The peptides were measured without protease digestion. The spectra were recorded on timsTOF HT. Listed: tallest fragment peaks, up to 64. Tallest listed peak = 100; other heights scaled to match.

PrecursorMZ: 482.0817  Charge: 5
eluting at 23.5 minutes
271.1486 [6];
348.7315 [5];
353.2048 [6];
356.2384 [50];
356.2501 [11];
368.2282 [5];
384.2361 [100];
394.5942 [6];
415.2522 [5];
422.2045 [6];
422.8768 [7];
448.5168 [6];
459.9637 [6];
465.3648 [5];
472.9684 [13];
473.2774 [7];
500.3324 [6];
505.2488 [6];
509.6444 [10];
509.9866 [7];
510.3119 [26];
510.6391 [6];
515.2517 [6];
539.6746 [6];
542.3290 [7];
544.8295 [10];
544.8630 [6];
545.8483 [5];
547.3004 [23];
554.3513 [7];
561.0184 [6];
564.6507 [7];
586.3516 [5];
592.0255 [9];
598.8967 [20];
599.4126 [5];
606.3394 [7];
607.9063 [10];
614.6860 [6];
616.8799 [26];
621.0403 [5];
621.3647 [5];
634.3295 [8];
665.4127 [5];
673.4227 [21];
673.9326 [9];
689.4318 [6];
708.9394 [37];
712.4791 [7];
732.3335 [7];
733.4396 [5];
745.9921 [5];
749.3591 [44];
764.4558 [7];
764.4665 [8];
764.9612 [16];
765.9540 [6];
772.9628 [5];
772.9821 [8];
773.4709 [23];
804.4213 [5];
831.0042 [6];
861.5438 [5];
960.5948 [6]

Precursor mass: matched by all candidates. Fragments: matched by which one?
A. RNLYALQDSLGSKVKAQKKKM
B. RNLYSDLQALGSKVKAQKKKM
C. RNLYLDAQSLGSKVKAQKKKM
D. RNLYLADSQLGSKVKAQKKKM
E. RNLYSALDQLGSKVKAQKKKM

Answer: B
Matched b and y ions: 9 for A, 14 for B, 9 for C, 9 for D and 10 for E.

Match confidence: confident
Explained peaks:
y6: 733.4396
y7 +K: 861.5438
y8 +V: 960.5948
y9++ +K: 544.8630
y11++ +GS: 616.8799
y12++ +L: 673.4227
y13++ +A: 708.9394
y13+++: 472.9684
y14++ +Q: 772.9628
b2 +RN: 271.1486
b3 +L: 384.2361
b4 +Y: 547.3004
b5 +S: 634.3295
b6 +D: 749.3591
y14-NH3++: 764.4558
b6-NH3: 732.3335
a3: 356.2384
a5: 606.3394